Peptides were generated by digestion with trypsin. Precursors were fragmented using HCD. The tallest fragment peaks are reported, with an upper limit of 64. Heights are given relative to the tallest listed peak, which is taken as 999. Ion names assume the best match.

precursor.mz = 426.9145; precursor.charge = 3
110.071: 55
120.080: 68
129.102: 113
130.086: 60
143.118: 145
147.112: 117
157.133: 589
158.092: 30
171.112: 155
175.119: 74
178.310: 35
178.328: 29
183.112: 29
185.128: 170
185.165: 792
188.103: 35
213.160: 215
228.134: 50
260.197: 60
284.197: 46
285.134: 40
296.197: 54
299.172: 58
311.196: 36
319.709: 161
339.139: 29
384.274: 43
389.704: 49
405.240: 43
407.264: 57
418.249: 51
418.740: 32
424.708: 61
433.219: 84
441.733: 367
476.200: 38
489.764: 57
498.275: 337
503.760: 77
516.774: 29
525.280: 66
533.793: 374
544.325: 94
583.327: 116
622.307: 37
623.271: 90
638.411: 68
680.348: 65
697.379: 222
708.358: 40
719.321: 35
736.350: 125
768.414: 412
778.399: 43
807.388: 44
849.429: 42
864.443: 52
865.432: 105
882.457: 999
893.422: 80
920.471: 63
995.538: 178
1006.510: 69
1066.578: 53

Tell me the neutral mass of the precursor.
The value is 1277.722 Da, the product of (m/z − 1.00728) and 3.

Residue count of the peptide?
It contains 11 residues.

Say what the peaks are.
- y1, 147.112
- y2, 260.197
- y3, 407.264
- y4, 544.325
- y5, 697.379
- y6, 768.414
- y7, 882.457
- y7^2, 441.733
- y8, 995.538
- y8^2, 498.275
- y9, 1066.578
- y9^2, 533.793
- y10^2, 583.327
- b2, 213.160
- b3, 284.197
- y1-18, 129.102
- y1-17, 130.086
- y5-17, 680.348
- y7-17, 865.432
- y7-17^2, 433.219
- y8-17^2, 489.764
- y9-17^2, 525.280
- a2, 185.165
- VA-28 internal, 143.118
- AL-28 internal, 157.133
- VA internal, 171.112
- AL internal, 185.128
- LN internal, 228.134
- HF internal, 285.134
- ALN internal, 299.172
- NAH[+15.9949] internal, 339.139
- NAH[+15.9949]H internal, 476.200
- immonium H, 110.071
- immonium F, 120.080

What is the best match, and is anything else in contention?
#1 IVALNAH[+15.9949]HFLK (prob. 85%)

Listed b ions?
b2 and b3.